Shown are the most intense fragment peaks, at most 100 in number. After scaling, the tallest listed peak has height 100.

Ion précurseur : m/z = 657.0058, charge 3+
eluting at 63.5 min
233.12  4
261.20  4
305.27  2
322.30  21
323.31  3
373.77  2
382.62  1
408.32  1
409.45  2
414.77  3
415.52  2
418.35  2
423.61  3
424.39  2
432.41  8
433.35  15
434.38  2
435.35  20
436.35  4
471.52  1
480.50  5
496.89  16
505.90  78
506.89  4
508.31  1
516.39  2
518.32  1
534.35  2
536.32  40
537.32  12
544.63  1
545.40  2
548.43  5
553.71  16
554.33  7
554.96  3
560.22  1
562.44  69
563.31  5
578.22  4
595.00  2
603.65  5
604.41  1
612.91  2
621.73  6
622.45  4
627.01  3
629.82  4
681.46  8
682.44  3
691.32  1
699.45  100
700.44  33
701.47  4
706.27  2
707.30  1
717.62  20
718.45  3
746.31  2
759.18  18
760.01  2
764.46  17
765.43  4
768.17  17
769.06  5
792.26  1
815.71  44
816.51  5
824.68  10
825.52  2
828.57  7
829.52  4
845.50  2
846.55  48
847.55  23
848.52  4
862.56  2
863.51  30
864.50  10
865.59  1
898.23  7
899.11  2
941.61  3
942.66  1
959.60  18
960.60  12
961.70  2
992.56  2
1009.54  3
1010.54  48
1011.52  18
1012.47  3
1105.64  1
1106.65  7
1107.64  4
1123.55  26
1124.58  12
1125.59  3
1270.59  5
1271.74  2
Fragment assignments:
m/z 305.27: y2-NH3
m/z 322.30: y2
m/z 418.35: y3-NH3
m/z 433.35: b1
m/z 434.38: b1 isotope
m/z 435.35: y3
m/z 436.35: y3 isotope
m/z 480.50: y7(2+)
m/z 496.89: b6-H2O(2+)
m/z 505.90: b6(2+)
m/z 534.35: b2
m/z 536.32: y4
m/z 537.32: y4 isotope
m/z 553.71: y8(2+) or b7-H2O(2+)
m/z 562.44: b7(2+)
m/z 681.46: y5-H2O
m/z 699.45: y5
m/z 700.44: y5 isotope
m/z 717.62: b9(2+)
m/z 759.18: b10-H2O(2+)
m/z 764.46: b4
m/z 765.43: b4 isotope
m/z 768.17: b10(2+)
m/z 815.71: b11-H2O(2+)
m/z 824.68: b11(2+)
m/z 845.50: b5-H2O
m/z 846.55: y6
m/z 847.55: y6 isotope
m/z 863.51: b5
m/z 864.50: b5 isotope
m/z 941.61: y7-H2O
m/z 942.66: y7-H2O isotope
m/z 959.60: y7
m/z 960.60: y7 isotope
m/z 992.56: b6-H2O
m/z 1010.54: b6
m/z 1011.52: b6 isotope
m/z 1106.65: y8
m/z 1107.64: y8 isotope
m/z 1123.55: b7
m/z 1124.58: b7 isotope
ID: [+304.2054]-QTDDVM[+15.9949]LFYTIFR (99%)
Modified residues: an iTRAQ 8-plex tag on the N-terminus and oxidation on M6 | Calculated monoisotopic mass: 1967.9970 Da | Intensity explained: 83% | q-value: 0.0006 | Measured neutral mass: 1967.996 Da | Residues whose order the peaks leave open: F12-R13

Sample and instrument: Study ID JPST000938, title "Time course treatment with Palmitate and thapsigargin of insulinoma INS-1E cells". Origin (species): Rattus rattus. Sample conditions: material: INS-1E insulinoma cells; strain: INS-1E. Proteins were proteolysed with trypsin. Instrument used: LTQ Orbitrap Velos. Fragmentation used: CID. Fragment masses are of low resolution, good to about 0.5 m/z.